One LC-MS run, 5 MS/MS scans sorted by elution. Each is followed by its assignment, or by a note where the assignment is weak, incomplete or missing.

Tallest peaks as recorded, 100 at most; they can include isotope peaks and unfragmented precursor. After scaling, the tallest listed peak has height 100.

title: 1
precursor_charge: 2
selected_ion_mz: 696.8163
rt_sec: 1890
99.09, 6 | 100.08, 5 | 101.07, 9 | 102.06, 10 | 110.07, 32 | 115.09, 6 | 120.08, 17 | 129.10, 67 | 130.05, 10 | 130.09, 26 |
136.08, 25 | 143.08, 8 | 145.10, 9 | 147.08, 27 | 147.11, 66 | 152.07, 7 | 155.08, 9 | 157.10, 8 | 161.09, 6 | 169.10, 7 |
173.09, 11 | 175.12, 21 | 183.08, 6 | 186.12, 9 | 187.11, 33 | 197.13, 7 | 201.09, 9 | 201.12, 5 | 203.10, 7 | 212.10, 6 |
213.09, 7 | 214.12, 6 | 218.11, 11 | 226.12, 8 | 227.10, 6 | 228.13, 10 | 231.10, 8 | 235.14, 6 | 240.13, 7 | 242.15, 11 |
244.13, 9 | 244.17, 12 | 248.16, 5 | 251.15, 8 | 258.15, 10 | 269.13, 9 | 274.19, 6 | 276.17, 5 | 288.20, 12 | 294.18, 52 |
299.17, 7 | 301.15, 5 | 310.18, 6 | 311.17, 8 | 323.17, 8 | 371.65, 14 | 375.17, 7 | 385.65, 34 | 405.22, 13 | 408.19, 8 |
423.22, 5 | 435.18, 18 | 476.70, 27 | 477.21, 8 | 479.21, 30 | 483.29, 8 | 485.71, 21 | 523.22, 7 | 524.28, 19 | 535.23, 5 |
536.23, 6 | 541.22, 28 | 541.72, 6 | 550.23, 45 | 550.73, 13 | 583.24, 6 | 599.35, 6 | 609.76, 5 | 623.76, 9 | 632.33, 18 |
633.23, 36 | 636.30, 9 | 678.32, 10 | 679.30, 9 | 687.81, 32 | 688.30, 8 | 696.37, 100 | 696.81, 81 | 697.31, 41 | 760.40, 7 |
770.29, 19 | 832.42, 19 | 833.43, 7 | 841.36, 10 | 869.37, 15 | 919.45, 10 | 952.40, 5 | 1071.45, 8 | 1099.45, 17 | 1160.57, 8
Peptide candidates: none found

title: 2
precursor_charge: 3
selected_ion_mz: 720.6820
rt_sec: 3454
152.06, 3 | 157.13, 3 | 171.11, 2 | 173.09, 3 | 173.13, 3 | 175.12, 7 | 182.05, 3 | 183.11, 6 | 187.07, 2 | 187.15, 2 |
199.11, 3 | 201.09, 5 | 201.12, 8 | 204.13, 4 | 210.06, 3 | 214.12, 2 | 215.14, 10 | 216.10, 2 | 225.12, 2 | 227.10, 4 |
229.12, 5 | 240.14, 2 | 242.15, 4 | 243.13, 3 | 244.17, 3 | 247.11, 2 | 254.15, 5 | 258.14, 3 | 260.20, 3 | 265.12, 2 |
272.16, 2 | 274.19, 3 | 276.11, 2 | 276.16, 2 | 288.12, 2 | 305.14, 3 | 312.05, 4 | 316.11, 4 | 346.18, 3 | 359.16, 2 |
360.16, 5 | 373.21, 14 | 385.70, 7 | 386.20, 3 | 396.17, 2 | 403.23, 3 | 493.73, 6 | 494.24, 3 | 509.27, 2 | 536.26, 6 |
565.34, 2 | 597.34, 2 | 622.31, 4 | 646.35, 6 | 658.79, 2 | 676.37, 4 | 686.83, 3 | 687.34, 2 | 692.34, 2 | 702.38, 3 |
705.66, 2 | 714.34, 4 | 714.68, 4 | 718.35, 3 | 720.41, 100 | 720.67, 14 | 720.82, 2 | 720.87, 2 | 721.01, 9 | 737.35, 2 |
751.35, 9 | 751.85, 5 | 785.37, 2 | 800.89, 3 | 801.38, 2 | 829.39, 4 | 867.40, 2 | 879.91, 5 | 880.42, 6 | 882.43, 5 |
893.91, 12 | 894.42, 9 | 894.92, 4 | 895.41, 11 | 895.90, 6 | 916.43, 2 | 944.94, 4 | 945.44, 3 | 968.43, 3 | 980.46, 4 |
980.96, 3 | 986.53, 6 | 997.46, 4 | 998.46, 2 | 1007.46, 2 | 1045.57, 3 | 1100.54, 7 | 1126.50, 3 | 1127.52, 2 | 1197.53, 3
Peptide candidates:
  NRDRIDTDSAVEEVGEPEK via the M+1 peak	0.99
Modifications: none; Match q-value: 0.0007; Protein's organism: Caenorhabditis elegans
Fragment annotation: y2+ = 276.16 | y3+ = 373.21 | y8+ = 916.43 | y17++ = 944.94 | b6++ = 385.70 | b8++ = 493.73 | b11++ = 622.31 | b12++ = 686.83 | b13++ = 751.35 | b14++ = 800.89 | b15++ = 829.39 | b16++ = 893.91 | y2-H2O+ = 258.14 | b10-NH3+ = 1127.52 | prec-H2O+++ = 714.34 | b6++ 13C = 386.20 | b8++ 13C = 494.24 | prec-H2O+++ 13C = 714.68 | b13++ 13C = 751.85 | b16++ 13C = 894.42 | b16++ 13C2 = 894.92 | y17++ 13C = 945.44

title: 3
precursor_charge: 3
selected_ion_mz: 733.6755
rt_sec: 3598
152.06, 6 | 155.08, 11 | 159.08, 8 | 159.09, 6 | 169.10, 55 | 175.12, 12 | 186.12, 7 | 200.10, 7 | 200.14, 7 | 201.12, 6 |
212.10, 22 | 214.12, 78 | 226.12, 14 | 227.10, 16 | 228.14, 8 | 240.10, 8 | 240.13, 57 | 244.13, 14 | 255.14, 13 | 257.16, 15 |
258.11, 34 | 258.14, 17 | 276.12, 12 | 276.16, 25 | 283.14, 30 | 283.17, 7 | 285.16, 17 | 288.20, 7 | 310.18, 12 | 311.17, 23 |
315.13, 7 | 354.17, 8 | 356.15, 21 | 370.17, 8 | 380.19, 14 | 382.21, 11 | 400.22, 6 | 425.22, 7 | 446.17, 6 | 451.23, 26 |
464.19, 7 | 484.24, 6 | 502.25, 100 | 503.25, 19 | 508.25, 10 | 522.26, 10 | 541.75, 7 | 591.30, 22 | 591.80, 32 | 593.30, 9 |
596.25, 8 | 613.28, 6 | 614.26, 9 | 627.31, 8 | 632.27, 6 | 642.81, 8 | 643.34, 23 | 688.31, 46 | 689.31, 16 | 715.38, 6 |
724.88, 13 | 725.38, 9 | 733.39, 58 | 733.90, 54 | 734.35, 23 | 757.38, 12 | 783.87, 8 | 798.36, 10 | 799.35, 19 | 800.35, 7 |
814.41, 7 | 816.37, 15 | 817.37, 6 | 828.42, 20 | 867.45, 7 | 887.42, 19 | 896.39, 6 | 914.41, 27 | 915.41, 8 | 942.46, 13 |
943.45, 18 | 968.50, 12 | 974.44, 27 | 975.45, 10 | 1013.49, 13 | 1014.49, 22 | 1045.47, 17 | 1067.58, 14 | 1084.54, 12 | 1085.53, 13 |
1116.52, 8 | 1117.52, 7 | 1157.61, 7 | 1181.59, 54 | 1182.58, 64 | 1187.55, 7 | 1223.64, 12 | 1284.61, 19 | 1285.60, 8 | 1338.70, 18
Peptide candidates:
  SSTMGPAPGGAPAAASAQGEPEEK via the M+1 peak	0.99
Modifications: none; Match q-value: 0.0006; Protein's organism: Caenorhabditis elegans
Fragment annotation: y2+ = 276.16 | y4+ = 502.25 | y6+ = 688.31 | y7+ = 816.37 | y8+ = 887.42 | y9+ = 974.44 | y10+ = 1045.47 | y11+ = 1116.52 | y12+ = 1187.55 | y13+ = 1284.61 | y13++ = 642.81 | y17++ = 783.87 | b3+ = 276.12 | b5+ = 464.19 | b7+ = 632.27 | b11+ = 914.41 | y2-H2O+ = 258.14 | y4-H2O+ = 484.24 | y5-H2O+ = 613.28 | y7-H2O+ = 798.36 | y7-NH3+ = 799.35 | b3-H2O+ = 258.11 | b5-H2O+ = 446.17 | b7-H2O+ = 614.26 | b11-H2O+ = 896.39 | PGG internal = 212.10 | AAA internal = 214.12 | GPA internal = 226.12 | APA internal = 240.13 | APGG internal = 283.14 | APAA internal = 311.17 | QGE internal = 315.13 | EPE internal = 356.15 | PAPGG internal = 380.19 | PAPGGA internal = 451.23 | y4+ 13C = 503.25 | y6+ 13C = 689.31 | y7-NH3+ 13C = 800.35 | y7+ 13C = 817.37 | b11+ 13C = 915.41 | y9+ 13C = 975.45 | y11+ 13C = 1117.52

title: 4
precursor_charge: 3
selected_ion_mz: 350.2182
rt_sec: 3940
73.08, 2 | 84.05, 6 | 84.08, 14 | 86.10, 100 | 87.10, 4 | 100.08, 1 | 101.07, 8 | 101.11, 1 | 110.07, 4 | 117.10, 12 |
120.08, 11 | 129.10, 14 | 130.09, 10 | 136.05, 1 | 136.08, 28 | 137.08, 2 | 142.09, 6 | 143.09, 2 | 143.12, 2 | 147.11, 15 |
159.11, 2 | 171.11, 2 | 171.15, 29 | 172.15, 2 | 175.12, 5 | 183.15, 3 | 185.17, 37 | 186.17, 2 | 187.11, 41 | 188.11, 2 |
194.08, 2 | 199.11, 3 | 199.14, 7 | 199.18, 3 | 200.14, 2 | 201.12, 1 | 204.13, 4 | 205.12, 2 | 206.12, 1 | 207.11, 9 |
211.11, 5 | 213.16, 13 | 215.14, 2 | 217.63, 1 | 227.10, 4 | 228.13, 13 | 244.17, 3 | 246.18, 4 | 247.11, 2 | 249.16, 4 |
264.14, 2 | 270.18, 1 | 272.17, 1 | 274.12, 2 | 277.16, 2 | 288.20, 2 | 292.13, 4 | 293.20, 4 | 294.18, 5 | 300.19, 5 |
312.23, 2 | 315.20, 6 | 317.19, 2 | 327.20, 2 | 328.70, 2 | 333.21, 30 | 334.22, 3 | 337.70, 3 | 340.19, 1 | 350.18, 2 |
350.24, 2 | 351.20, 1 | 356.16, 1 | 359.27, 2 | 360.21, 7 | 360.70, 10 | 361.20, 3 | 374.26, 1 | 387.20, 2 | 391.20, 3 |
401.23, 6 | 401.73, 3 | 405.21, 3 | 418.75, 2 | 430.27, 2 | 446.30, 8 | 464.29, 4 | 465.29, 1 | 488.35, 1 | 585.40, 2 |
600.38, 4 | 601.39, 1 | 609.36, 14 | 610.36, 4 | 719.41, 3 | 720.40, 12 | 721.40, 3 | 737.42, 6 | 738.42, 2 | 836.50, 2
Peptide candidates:
  LVVQYIK[Carboxymethyl]K	0.75
Fragment annotation: y1+ = 147.11 | y2+ = 333.21 | y3+ = 446.30 | y4+ = 609.36 | y5+ = 737.42 | y6+ = 836.50 | y6++ = 418.75 | b2+ = 213.16 | b3+ = 312.23 | y1-H2O+ = 129.10 | y1-NH3+ = 130.09 | y2-H2O+ = 315.20 | y3-NH3++ = 215.14 | y5-NH3+ = 720.40 | y5-NH3++ = 360.70 | a2+ = 185.17 | VV-CO internal = 171.15 | VV internal = 199.14 | VQ-CO internal = 200.14 | VQ internal = 228.13 | YI-CO internal = 249.16 | QY-CO internal = 264.14 | YI internal = 277.16 | QY internal = 292.13 | IK[Carboxymethyl] internal = 300.19 | VVQ internal = 327.20 | VQY internal = 391.20 | QYI internal = 405.21 | imm(Q-NH3) = 84.05 | imm(K-NH3) = 84.08 | imm(L/I) = 86.10 | imm(Q) = 101.07 | imm(K) = 101.11 | imm(Y) = 136.08 | imm(L/I) 13C = 87.10 | imm(Y) 13C = 137.08 | VV-CO internal 13C = 172.15 | a2+ 13C = 186.17 | y2+ 13C = 334.22 | y5-NH3++ 13C = 361.20 | y4+ 13C = 610.36 | y5-NH3+ 13C = 721.40

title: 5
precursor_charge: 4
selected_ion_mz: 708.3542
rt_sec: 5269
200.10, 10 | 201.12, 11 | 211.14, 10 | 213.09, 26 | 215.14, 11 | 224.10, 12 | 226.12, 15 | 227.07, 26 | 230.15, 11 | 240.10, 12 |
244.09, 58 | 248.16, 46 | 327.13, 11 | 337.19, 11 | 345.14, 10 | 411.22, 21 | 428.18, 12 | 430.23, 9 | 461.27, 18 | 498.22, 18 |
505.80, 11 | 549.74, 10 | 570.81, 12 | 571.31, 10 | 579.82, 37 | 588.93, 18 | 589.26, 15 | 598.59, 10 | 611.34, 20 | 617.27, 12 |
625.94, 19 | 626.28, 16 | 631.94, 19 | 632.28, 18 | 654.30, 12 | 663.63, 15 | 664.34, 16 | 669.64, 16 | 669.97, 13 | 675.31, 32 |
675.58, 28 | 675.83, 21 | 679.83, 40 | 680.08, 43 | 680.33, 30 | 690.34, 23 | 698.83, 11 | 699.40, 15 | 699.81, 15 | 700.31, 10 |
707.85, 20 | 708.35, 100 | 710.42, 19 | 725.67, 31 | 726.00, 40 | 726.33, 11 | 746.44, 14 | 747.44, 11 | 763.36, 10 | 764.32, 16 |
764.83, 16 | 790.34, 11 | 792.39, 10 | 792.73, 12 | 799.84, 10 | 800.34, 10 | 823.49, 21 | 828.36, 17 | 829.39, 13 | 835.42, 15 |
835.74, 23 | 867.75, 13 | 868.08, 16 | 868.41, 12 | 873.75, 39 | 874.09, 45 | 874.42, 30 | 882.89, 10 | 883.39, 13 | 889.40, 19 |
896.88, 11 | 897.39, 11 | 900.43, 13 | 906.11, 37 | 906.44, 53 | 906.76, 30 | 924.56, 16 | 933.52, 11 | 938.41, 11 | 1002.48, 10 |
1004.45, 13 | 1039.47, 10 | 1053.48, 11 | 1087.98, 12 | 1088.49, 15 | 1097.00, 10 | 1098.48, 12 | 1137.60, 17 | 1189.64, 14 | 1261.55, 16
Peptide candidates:
  IPDEEANRNTAYHEAGHTLVSLYTK via the M+1 peak	0.98
Modifications: none; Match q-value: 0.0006; Protein's organism: Caenorhabditis elegans
Fragment annotation: y2+ = 248.16 | y3+ = 411.22 | y5+ = 611.34 | y6+ = 710.42 | y7+ = 823.49 | y11+ = 1189.64 | y21+++ = 792.39 | y22+++ = 835.42 | y23+++ = 873.75 | y24+++ = 906.11 | y24++++ = 679.83 | b2+ = 211.14 | b9+ = 1039.47 | b18+++ = 669.64 | y2-H2O+ = 230.15 | b18+++ 13C = 669.97 | y24++++ 13C = 680.08 | y24++++ 13C2 = 680.33 | y21+++ 13C = 792.73 | y23+++ 13C = 874.09 | y23+++ 13C2 = 874.42 | y24+++ 13C = 906.44

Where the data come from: The study's record names Caenorhabditis elegans and Homo sapiens. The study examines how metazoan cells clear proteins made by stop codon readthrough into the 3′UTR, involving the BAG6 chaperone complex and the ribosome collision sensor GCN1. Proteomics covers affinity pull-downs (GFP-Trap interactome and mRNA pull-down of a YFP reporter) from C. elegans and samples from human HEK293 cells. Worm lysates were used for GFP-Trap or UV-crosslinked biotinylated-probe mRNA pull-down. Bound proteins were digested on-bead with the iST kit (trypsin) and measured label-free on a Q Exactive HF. Digestion protease: trypsin. How were the spectra acquired? On Q Exactive HF, using HCD.